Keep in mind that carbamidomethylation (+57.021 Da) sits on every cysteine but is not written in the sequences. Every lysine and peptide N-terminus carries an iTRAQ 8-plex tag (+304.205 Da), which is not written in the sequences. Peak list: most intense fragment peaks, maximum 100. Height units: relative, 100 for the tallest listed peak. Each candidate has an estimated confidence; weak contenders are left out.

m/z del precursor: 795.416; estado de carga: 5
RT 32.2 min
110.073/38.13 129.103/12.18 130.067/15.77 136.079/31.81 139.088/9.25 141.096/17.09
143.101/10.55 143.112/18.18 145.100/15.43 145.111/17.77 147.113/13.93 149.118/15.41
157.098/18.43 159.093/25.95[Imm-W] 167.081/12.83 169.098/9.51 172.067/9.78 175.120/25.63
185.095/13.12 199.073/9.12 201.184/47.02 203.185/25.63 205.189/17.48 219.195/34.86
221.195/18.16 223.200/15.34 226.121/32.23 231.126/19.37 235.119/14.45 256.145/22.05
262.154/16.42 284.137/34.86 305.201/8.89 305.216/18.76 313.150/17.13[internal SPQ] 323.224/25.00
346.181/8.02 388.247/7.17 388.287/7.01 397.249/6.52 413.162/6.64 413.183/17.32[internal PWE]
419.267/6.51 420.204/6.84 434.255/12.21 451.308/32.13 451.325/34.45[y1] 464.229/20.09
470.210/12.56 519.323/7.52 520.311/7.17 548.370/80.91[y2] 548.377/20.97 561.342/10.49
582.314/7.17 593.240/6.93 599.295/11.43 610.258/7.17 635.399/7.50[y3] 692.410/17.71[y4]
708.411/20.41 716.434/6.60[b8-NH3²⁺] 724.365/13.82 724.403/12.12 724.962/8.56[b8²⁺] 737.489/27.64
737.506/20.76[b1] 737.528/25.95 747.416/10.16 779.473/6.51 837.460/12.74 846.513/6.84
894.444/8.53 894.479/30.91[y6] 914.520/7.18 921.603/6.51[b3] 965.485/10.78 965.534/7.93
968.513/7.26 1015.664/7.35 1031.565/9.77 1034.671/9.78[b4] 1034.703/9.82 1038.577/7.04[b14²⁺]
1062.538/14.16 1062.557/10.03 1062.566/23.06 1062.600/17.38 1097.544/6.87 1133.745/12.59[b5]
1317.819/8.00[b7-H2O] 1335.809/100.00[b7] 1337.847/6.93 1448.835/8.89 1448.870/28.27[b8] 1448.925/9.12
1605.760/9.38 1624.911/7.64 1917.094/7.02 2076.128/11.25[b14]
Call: KPSLVSDLPWEGASPQSPSFSGSEDSGSPK - highly likely, 90%
Elemental formula: C154[13C]21H274N43[15N]3O58
Calculated mass: 3972.0521 Da
Explained intensity: 27%
Backbone bonds with an ion: 12 of 29
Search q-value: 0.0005
Taxon: Felis catus
Precursor neutral mass: 3972.044 Da

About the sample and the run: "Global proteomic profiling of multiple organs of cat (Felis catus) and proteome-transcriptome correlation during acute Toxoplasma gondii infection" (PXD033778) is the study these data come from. The specimen is from Felis catus. Experimental condition: time: 7 days post-infection. The digestion used trypsin. Measured on TripleTOF 5600.